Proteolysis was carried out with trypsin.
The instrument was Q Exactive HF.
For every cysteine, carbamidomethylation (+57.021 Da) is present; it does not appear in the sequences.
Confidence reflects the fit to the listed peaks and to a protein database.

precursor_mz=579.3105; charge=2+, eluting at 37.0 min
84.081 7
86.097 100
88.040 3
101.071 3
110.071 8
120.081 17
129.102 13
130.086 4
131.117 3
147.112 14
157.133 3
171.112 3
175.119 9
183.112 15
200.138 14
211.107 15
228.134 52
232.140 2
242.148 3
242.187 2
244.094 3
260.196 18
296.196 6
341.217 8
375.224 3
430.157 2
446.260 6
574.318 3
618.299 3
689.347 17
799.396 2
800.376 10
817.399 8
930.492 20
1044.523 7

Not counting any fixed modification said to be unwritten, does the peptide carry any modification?
Nope.

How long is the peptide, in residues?
10 residues long.

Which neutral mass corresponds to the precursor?
Neutral mass = 2 × (m/z − 1.00728) = 1156.606 Da.

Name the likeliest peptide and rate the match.
LNLQDQADLK (0.99)

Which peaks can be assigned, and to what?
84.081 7 Imm-K-NH3
86.097 100 Imm-L/I
88.040 3 Imm-D
101.071 3 Imm-Q
110.071 8 none
120.081 17 none
129.102 13 y1-H2O
130.086 4 y1-NH3
131.117 3 none
147.112 14 y1
157.133 3 none
171.112 3 none
175.119 9 none
183.112 15 none
200.138 14 a2
211.107 15 b2-NH3
228.134 52 b2
232.140 2 none
242.148 3 internal-LQ
242.187 2 y2-H2O
244.094 3 internal-QD
260.196 18 y2
296.196 6 none
341.217 8 b3
375.224 3 y3
430.157 2 internal-DQAD
446.260 6 y4
574.318 3 y5
618.299 3 none
689.347 17 y6
799.396 2 y7-H2O
800.376 10 y7-NH3
817.399 8 y7
930.492 20 y8
1044.523 7 y9

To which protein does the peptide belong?
DsbA family protein (NMQ05_14485, A0ACD4B497, Microbacterium maritypicum), residues 206 to 215; it is shared, with other genes numbering 2.